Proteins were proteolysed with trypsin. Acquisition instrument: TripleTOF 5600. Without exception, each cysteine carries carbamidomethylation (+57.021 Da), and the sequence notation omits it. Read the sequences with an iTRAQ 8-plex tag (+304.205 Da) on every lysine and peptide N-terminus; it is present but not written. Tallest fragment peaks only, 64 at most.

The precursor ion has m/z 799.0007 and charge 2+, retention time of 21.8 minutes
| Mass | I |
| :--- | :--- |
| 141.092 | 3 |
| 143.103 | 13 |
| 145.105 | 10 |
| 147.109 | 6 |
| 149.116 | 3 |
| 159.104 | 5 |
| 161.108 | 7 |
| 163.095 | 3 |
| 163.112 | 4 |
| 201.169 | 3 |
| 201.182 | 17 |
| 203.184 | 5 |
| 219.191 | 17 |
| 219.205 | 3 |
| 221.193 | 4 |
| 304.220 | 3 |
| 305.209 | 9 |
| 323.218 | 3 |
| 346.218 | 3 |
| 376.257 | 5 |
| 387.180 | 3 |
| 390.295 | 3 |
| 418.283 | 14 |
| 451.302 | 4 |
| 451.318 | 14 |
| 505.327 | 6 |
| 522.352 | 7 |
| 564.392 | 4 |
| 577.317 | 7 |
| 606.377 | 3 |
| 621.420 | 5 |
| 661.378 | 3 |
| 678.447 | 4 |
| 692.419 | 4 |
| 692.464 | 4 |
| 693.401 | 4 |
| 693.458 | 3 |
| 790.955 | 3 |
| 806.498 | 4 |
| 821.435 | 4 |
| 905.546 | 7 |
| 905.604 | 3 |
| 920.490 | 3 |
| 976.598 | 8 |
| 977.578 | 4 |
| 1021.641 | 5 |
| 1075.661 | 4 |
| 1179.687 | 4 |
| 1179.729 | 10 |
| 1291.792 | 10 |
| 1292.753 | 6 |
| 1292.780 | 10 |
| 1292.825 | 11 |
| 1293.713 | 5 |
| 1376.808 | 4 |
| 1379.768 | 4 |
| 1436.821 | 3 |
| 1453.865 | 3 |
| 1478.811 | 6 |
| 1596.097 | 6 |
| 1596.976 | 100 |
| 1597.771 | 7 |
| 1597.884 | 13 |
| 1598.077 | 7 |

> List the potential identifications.
ISTSLVAVAK 0.99

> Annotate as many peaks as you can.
[(390.295, "a1"), (451.318, "y1"), (505.327, "b2"), (522.352, "y2"), (606.377, "b3"), (621.420, "y3"), (692.464, "y4"), (693.401, "b4"), (806.498, "b5"), (905.546, "b6"), (976.598, "b7"), (1075.661, "b8"), (1179.729, "y9")]